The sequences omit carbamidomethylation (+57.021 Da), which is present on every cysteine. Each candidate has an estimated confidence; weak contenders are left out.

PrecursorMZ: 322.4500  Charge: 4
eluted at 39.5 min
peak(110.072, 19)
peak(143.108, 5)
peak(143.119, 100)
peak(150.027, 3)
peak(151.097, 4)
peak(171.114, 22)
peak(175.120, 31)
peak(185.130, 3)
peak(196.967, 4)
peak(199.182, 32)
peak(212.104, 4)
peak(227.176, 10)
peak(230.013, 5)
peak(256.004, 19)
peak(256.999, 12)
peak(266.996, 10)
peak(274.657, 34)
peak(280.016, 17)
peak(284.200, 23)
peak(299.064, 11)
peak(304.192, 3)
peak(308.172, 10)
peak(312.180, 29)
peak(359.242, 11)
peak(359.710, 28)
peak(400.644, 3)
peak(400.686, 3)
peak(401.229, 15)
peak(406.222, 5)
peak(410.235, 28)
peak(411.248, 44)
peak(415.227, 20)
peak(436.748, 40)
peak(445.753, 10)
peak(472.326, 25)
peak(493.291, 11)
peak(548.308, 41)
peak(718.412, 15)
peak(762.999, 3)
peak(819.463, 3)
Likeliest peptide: GILLATGLHVHR, very strong
Modifications: none; Formula: C58H99N19O14; Monoisotopic mass: 1285.7619 Da; Precursor mass error: +7.0 ppm; Bond coverage: 9 of 11; Observed mass: 1285.771 Da; Order not shown by the fragments: G1-I2, G7-L8
Fragment ions: 175.120 = y1, 312.180 = y2, 411.248 = y3, 548.308 = y4, 274.657 = y4^2, 718.412 = y6, 359.710 = y6^2, 819.463 = y7, 410.235 = y7^2, 445.753 = y8^2, 171.114 = b2, 284.200 = b3, 401.229 = y7-18^2, 436.748 = y8-18^2, 493.291 = y9-18^2, 143.119 = a2, 185.130 = int LA, 199.182 = int IL-28, 227.176 = int IL, 308.172 = int GLH, 110.072 = H immonium

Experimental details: This one is from Homo sapiens. For these spectra the fragmentation method was HCD.